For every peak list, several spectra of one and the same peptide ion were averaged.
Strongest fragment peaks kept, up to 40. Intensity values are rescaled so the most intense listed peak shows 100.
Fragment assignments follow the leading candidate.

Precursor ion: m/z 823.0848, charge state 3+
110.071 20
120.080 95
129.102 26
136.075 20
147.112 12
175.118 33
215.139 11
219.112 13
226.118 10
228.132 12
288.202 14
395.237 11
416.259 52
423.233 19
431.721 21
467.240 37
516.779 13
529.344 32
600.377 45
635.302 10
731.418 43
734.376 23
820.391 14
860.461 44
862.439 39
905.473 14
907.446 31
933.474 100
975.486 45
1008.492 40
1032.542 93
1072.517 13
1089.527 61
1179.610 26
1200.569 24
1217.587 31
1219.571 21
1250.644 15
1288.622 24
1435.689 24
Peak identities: 175.12 y1 +R; 288.20 y2 +L; 416.26 y4 +GA; 529.34 y5 +L; 600.38 y6 +A; 731.42 y7 +M; 860.46 y8 +E; 975.49 y9 +D; 1089.53 y10 +N; 1217.59 y11 +Q; 1288.62 y12 +A; 1435.69 y13 +F; 215.14 b2 +LT; 423.23 b4 +AH; 734.38 b7 +PDV; 862.44 b8 +Q; 431.72 b8^2; 933.47 b9 +A; 467.24 b9^2; 1032.54 b10 +V; 516.78 b10^2; 1179.61 b11 +F; 1250.64 b12 +A; 1200.57 y11-NH3; 395.24 a4; 905.47 a9; 219.11 int(FA); 228.13 int(VQ); 110.07 Imm-H; 120.08 Imm-F
Peptide matches:
  LTAHPDVQAVFAQNDEMALGALR (prob. 99%)
Mods: none; Elemental formula: C107H171N31O34S; Bonds covered: 17 of 22; Source protein: Ribose import binding protein RbsB (rbsB, P02925); Position in protein: 202-224; Protein's organism: Escherichia coli

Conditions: The sample is from Escherichia coli. Peptides were fragmented with HCD.